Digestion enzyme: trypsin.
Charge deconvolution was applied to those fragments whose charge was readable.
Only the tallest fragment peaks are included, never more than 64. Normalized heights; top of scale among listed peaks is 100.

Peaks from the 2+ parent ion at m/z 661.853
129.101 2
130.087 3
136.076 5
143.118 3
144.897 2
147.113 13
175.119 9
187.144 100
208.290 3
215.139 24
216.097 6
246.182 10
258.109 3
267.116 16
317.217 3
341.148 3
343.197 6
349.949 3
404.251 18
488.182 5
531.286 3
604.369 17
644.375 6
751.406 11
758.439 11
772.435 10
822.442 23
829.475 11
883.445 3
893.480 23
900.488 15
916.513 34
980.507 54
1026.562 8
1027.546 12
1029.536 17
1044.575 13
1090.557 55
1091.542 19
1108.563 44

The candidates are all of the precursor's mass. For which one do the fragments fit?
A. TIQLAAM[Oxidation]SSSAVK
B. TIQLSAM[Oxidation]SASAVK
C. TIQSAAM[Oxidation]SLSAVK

Option C.

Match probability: 0.99
Peaks accounted for: [(129.101, "y1-H2O"), (130.087, "y1-NH3"), (147.113, "y1"), (187.144, "a2"), (215.139, "b2"), (216.097, "int. QS"), (246.182, "y2"), (317.217, "y3"), (343.197, "b3"), (404.251, "y4"), (604.369, "y6"), (751.406, "y7"), (758.439, "y8-CH4SO"), (822.442, "y8"), (829.475, "y9-CH4SO"), (893.480, "y9"), (916.513, "y10-CH4SO"), (980.507, "y10"), (1044.575, "y11-CH4SO"), (1090.557, "y11-H2O"), (1091.542, "y11-NH3"), (1108.563, "y11")]